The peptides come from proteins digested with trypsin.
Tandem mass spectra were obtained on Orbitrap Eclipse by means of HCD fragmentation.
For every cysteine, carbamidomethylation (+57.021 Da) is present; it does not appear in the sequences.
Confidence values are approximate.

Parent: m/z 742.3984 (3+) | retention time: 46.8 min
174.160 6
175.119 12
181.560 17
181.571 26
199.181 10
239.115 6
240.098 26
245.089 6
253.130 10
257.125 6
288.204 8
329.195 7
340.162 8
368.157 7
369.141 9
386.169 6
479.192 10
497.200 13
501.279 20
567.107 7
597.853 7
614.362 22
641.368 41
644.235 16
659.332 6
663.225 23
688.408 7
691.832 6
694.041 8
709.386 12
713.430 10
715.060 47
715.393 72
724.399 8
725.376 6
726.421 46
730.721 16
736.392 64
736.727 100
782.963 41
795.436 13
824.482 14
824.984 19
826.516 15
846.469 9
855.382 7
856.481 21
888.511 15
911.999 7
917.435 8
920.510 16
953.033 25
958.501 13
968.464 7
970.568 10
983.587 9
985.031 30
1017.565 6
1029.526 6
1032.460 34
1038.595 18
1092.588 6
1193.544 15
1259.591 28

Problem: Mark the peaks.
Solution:
175.119 → y1
329.195 → y3
501.279 → y5
614.362 → y6
713.430 → y7
826.516 → y8
1038.595 → y10
597.853 → y11(2+)
641.368 → y12(2+)
726.421 → y13(2+)
782.963 → y14(2+)
856.481 → y15(2+)
920.510 → y16(2+)
985.031 → y17(2+)
257.125 → b2
386.169 → b3
824.482 → y15-64(2+)
888.511 → y16-64(2+)
911.999 → y16-17(2+)
953.033 → y17-64(2+)
239.115 → b2-18
240.098 → b2-17
368.157 → b3-18
369.141 → b3-17
497.200 → b4-17
644.235 → b5-17
736.392 → prec-18(3+)
736.727 → prec-17(3+)
824.984 → y15-64(2+) 13C

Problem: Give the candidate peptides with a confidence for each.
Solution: QQEQM[+15.9949]LK[+42.0106]SRPDIVIATPGR
Estimated probability: 0.99

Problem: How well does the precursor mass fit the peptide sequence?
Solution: Compared with the calculated m/z (742.3951), the error amounts to +4.5 ppm.

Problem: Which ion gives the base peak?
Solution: The peak at m/z 736.727 is the ion prec-17(3+), which here means the whole peptide after loss of ammonia.

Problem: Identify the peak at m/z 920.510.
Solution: At m/z 920.510 the ion is y16(2+), which denotes the last 16 residues (QMLKSRPDIVIATPGR), charge 2+.

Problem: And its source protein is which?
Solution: ATP-dependent RNA helicase DRS1 (DRS1, P32892), residues 345 to 363.